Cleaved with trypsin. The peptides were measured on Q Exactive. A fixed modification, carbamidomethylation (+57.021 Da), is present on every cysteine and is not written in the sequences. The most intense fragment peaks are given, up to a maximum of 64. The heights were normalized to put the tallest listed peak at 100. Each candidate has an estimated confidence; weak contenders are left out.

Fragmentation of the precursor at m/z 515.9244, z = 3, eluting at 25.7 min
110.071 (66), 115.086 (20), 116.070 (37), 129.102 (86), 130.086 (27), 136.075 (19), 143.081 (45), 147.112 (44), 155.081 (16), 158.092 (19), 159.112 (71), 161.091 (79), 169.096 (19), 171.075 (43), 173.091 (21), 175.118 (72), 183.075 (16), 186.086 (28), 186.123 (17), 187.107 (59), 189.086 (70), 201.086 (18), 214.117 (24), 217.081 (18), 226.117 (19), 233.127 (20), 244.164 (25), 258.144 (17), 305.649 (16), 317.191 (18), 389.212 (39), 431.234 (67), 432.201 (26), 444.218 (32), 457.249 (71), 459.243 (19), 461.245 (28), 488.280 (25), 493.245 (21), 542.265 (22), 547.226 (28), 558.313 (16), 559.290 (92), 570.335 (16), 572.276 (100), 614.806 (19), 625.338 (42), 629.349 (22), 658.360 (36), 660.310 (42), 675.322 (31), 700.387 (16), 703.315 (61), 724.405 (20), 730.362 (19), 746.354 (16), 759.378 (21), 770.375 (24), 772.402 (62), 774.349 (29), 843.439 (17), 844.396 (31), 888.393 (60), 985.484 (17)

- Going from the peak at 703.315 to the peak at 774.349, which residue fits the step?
  They sit 71.034 apart, and that matches alanine (A) (residue mass 71.037).

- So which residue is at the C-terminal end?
  Arginine, R.

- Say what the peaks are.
  175.118  y1
317.191  y3
431.234  y4
559.290  y5
658.360  y6
772.402  y7
843.439  y8
158.092  b3^2
444.218  b4
572.276  b5
703.315  b6
774.349  b7
888.393  b8
542.265  y5-17
675.322  a6
746.354  a7

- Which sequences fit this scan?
  SRAEQMANVQNAAR
Confidence: 99%
Likely co-fragmented peptide: EAEAAVFHR/2 at m/z 515.26, with b2 201.086, y3 459.243, y4 558.313, y5 629.349, y6 700.387